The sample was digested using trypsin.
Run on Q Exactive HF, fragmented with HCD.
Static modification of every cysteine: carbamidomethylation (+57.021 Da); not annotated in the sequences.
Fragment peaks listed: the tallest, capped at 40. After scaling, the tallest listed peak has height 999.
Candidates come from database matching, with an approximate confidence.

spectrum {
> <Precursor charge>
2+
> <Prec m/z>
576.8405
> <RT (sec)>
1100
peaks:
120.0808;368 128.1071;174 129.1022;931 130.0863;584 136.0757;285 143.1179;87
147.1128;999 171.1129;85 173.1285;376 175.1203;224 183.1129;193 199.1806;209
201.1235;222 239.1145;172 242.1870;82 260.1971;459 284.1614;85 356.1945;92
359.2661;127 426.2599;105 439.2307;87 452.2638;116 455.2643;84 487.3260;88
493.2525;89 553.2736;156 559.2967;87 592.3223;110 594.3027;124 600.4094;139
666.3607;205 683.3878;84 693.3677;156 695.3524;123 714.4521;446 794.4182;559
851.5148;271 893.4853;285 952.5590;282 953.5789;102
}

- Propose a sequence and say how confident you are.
  #1 VTTHNLQVLK | 99%

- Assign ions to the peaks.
  147.1128 -> y1, 129.1022 -> y1-H2O, 130.0863 -> y1-NH3, 794.4182 -> b7, 260.1971 -> y2, 714.4521 -> y6, 173.1285 -> a2, 893.4853 -> b8, 952.5590 -> y8, 851.5148 -> y7, 201.1235 -> b2, 666.3607 -> b6, 183.1129 -> b2-H2O, 239.1145 -> internal-TH, 553.2736 -> b5, 600.4094 -> y5, 359.2661 -> y3, 426.2599 -> y7 2+, 356.1945 -> internal-NLQ, 493.2525 -> internal-HNLQ, 487.3260 -> y4, 439.2307 -> b4, 284.1614 -> b3-H2O, 455.2643 -> internal-NLQV, 242.1870 -> y2-H2O

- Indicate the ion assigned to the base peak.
  The signal at m/z 147.1128 is annotated y1: the last residue (K), charge 1+.

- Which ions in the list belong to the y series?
  y1, y2, y3, y4, y5, y6, y7 and y8.

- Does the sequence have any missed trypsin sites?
  Zero.